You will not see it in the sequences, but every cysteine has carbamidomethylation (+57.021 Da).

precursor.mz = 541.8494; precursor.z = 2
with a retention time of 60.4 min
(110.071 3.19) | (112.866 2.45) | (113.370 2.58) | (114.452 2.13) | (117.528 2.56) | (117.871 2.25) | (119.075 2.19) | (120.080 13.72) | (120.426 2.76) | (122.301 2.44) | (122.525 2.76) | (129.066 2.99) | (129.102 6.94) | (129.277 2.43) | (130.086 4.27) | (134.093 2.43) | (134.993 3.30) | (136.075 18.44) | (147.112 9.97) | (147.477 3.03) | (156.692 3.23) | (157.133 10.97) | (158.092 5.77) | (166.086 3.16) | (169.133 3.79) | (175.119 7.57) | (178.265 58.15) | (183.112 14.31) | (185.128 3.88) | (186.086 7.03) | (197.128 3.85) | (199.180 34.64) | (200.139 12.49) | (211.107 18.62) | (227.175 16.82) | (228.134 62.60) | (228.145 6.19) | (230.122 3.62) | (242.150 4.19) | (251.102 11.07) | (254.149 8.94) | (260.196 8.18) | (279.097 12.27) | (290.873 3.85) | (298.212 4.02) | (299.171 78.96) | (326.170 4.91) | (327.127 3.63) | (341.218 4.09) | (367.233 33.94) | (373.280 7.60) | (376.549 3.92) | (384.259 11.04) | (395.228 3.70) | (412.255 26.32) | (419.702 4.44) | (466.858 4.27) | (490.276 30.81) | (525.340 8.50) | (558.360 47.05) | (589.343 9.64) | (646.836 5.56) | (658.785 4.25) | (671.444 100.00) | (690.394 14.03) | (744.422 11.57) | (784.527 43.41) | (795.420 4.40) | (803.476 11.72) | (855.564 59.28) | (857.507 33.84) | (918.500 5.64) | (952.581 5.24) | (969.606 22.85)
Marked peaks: 671.44 is y6; 299.17 is b3; 228.13 is b2; 855.56 is y8; 558.36 is y5; 784.53 is y7; 199.18 is int(IL-CO); 412.26 is b4; 969.61 is y9; 211.11 is b2-NH3; 227.18 is int(IL); 200.14 is a2; 384.26 is a4; 157.13 is int(AI-CO); 147.11 is y1; 525.34 is b5; 260.20 is y2; 373.28 is y3; 186.09 is int(NA); 129.10 is y1-H2O; 158.09 is int(NA-CO); 952.58 is y9-NH3; 130.09 is y1-NH3; 242.15 is int(QI); 298.21 is int(AIL); 185.13 is int(AI); 395.23 is b4-NH3
Candidate sequences:
* LNAILGQIIK, 99%
Mods: none
Molecular formula: C50H91N13O13
Monoisotopic mass: 1081.6859 Da
Mass error: -1.6 ppm
Bond coverage: 8 of 9
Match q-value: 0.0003
Protein: Glutamate receptor (GRIA1, A0A2I3MCD5)
Location: 209-218
Neutral mass: 1081.684 Da

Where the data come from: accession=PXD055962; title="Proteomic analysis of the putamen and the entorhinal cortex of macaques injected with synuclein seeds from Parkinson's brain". Recorded for this sample: organism: Papio (baboon). The proteins underwent trypsin digestion. Tandem mass spectra were obtained on Orbitrap Fusion Lumos by means of HCD fragmentation.